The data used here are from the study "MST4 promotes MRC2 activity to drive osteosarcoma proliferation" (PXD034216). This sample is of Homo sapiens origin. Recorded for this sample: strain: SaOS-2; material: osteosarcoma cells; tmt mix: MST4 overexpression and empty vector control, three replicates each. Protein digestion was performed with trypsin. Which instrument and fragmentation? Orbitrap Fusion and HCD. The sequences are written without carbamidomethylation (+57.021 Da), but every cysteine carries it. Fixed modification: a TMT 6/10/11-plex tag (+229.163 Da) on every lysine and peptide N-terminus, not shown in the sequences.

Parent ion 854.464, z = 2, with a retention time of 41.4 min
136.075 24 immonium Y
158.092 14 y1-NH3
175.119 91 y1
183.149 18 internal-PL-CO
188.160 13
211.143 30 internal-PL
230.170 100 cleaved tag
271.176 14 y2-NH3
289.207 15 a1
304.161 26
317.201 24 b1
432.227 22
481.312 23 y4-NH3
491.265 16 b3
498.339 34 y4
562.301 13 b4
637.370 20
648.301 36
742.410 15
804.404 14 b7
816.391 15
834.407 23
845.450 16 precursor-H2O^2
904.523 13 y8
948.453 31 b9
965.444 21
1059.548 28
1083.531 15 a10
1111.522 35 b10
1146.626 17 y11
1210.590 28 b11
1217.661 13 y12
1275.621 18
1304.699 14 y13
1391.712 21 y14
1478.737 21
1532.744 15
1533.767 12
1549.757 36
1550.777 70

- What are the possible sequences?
  1. SSSAGGQGSYVPLLR [0.99]

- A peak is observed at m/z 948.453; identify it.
  m/z 948.453: b9, the first 9 residues (SSSAGGQGS), charge 1+.

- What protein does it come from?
  Lipolysis-stimulated lipoprotein receptor (LSR, Q86X29), residues 363 to 377.

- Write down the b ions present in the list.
  b1, b3, b4, b7, b9, b10 and b11.